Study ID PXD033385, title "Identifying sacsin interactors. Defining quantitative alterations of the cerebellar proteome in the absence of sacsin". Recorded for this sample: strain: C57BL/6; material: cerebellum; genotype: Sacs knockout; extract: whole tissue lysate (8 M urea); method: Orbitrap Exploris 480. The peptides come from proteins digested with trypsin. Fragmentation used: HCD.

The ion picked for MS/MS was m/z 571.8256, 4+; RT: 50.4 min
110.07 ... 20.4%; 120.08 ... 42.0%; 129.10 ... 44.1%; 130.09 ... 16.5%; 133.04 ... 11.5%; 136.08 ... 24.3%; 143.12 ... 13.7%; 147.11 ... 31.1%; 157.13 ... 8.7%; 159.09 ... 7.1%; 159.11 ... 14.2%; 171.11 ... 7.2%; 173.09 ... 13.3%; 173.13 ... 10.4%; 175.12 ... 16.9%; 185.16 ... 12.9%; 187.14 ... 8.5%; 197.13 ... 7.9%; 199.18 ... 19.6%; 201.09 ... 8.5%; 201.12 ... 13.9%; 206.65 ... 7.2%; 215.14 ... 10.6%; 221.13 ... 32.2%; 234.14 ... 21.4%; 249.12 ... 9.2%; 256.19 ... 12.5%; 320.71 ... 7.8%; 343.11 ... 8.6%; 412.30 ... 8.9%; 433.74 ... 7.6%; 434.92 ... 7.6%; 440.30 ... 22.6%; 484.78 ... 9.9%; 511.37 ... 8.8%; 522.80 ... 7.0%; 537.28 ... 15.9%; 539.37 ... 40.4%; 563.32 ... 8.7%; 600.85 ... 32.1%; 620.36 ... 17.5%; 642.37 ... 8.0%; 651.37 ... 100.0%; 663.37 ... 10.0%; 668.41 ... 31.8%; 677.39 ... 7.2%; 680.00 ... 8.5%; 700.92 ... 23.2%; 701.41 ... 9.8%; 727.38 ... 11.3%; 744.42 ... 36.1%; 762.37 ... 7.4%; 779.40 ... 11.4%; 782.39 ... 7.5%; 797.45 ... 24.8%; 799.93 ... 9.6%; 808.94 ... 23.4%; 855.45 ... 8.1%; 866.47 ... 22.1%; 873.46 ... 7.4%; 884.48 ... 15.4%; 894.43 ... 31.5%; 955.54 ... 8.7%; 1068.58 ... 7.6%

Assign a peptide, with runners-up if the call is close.
IRGIVEESVTGVHRLYQLSK
How sure: near certain, 99%

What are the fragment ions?
110.07	imm H
129.10	y1-H2O+
130.09	y1-NH3+
136.08	imm Y
143.12	int. GI-CO
147.11	y1+
171.11	int. GI
173.13	int. VT-CO
201.12	int. VT
234.14	y2+
412.30	a4+
433.74	b8-H2O++
440.30	b4+
522.80	y8++
539.37	b5+
563.32	y9-H2O++
600.85	y10++
642.37	y11-H2O++
651.37	y11++
668.41	b6+
744.42	y13++
797.45	b7+
799.93	y14-H2O++
808.94	y14++
866.47	b8-H2O+
873.46	y15++
884.48	b8+

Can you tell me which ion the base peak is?
mz=651.37; ion=y11++; description=the last 11 residues (TGVHRLYQLSK), charge 2+